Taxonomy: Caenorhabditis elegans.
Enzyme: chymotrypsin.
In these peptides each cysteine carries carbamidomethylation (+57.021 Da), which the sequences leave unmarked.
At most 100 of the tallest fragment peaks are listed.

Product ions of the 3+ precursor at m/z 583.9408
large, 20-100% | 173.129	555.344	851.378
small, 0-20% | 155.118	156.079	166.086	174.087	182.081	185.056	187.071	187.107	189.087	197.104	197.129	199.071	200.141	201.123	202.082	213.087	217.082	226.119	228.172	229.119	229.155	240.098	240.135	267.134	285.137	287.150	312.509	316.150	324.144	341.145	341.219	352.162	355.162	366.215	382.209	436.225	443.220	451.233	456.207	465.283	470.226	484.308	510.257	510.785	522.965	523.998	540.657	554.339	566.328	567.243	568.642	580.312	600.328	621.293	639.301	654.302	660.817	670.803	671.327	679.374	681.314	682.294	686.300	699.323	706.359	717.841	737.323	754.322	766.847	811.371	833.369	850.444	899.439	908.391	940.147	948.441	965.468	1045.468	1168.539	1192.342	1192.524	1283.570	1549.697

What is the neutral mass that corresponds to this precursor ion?
M = (m/z − 1.00728) × 3 = 1748.801 Da.

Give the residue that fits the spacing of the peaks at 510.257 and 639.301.
gap=129.044; residue=glutamate (E); residue mass=129.043

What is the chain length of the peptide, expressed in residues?
15 residues in total.

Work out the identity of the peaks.
y1 = 166.086; y2 = 267.134; y4 = 510.257; y5 = 639.301; y6 = 754.322; y7 = 851.378; y10 = 1192.524; y11++ = 660.817; y12++ = 717.841; y13 = 1549.697; b2 = 201.123; b3 = 316.150; b8 = 899.439; y5-H2O = 621.293; y7-H2O = 833.369; a2 = 173.129; internal PDEK = 470.226; internal PDEKDT = 686.300

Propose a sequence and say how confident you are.
SIDNKGFHPDEKDTF - 99%

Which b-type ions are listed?
b2, b3 and b8.

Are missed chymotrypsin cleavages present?
1 skipped, after F7.

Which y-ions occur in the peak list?
y1, y2, y4, y5, y6, y7, y10, y11, y12 and y13.